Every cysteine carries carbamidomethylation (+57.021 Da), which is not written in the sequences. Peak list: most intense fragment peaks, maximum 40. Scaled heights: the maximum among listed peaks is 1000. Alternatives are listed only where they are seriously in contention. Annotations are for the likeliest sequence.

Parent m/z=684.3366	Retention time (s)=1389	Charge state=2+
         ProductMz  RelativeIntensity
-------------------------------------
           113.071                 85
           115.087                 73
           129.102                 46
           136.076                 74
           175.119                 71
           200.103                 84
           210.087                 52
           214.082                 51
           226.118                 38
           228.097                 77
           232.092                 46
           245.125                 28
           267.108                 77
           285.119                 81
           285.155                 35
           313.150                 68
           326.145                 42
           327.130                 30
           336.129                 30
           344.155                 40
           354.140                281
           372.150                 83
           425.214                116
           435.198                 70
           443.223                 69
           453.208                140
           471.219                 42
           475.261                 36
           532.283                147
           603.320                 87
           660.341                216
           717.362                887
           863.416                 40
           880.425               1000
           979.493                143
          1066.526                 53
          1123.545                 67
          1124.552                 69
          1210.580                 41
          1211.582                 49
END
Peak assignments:
* 136.08 = Imm-Y
* 175.12 = y1
* 214.08 = int SGS-H2O
* 228.10 = b2-NH3
* 232.09 = int SGS
* 245.13 = b2
* 285.12 = b3-NH3
* 372.15 = b4-NH3
* 471.22 = b5-NH3
* 475.26 = y5
* 532.28 = y6
* 603.32 = y7
* 660.34 = y8
* 717.36 = y9
* 880.43 = y10
* 979.49 = y11
* 1066.53 = y12
* 1123.55 = y13
* 1124.55 = y13 iso1
* 1210.58 = y14
* 1211.58 = y14 iso1
Sequence: R(+0.98)SGSVYGGAGGSGVR
Confidence in the match: good
Modifications: citrullination on R1; Molecular formula: C55H90N20O21; Monoisotopic mass: 1366.6589 Da; Precursor error: -0.2 ppm; Matched intensity: 70%; Bonds covered: 11 of 14; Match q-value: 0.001; Precursor neutral mass: 1366.659 Da

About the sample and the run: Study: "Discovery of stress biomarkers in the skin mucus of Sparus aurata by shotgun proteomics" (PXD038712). Species sampled: Sparus aurata. Proteins were cut into peptides with trypsin. Tandem mass spectra were obtained on Q Exactive.